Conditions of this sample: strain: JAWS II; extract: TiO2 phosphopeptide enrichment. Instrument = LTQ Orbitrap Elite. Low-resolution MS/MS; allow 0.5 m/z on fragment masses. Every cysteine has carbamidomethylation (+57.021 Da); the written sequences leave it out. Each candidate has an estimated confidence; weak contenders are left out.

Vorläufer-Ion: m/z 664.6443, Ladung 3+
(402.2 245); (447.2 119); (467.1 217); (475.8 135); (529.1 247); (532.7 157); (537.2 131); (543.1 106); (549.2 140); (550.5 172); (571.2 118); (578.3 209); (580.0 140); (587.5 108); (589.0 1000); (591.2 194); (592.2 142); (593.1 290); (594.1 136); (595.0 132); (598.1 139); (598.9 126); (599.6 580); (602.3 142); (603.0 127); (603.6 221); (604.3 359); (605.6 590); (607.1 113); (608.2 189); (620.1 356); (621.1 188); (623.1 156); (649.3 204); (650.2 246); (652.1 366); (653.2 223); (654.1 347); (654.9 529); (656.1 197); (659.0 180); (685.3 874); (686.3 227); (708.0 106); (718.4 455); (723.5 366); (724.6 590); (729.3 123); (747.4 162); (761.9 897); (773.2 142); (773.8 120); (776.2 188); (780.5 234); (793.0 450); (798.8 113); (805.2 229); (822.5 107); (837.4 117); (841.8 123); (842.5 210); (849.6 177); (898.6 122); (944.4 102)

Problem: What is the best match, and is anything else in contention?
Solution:
1. PVLHMAS[+79.9663]PEQHPADLNR, very high, 99%

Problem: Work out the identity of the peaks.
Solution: 402.2 [y3], 685.3 [y6], 822.5 [y7], 475.8 [y8(2+)], 589.0 [y10(2+)], 708.0 [y12(2+)], 841.8 [y14(2+)], 898.6 [y15(2+)], 599.6 [y15(3+)], 447.2 [b4], 578.3 [b5], 649.3 [b6], 724.6 [y13-H3PO4(2+)], 793.0 [y14-H3PO4(2+)], 718.4 [b7-H3PO4], 605.6 [b11-H3PO4(2+)], 654.1 [b12-H3PO4(2+) or b11(2+)], 686.3 [y6 isotope]

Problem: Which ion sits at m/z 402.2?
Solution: The peak at m/z 402.2 is the ion y3, which here means the last 3 residues (LNR), charge 1+.

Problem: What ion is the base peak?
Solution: Ion y10(2+) is the peak at m/z 589.0: the last 10 residues (PEQHPADLNR), charge 2+.

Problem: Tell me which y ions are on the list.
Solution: y3, y6, y7, y8, y10, y12, y14 and y15.